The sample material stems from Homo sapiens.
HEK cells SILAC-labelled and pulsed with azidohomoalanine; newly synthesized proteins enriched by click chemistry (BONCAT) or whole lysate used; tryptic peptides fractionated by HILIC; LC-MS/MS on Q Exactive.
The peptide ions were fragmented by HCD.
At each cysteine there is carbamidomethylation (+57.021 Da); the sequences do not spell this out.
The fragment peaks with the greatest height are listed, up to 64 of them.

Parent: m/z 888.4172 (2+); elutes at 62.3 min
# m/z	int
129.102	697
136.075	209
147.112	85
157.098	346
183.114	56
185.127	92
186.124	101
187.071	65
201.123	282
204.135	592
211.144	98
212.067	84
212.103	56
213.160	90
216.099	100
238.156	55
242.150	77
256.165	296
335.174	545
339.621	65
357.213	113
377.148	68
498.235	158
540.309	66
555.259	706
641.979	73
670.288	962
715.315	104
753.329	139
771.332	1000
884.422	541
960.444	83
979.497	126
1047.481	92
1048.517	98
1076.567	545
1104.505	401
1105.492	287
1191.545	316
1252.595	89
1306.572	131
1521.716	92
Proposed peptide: GVVTNNSGYITN(deam)GYMGK, 0.99
Modified residues: deamidation on N12; Chemical formula: C76H118N20O27S; Error: +0.1 ppm; Cleavages seen: 14 of 16
Marked peaks: 771.33 [y7]; 670.29 [y6]; 555.26 [y5]; 129.10 [a2]; 204.14 [y2]; 335.17 [y3]; 884.42 [y8]; 1104.51 [y10]; 157.10 [b2]; 1191.55 [y11]; 256.17 [b3]; 201.12 [int. VT]; 136.08 [imm. Y]; 498.24 [y4]; 753.33 [y7-H2O]; 357.21 [b4]; 186.12 [y2-H2O]; 216.10 [int. TN]; 1047.48 [y9]; 147.11 [y1]; 183.11 [int. VT-H2O]; 238.16 [b3-H2O]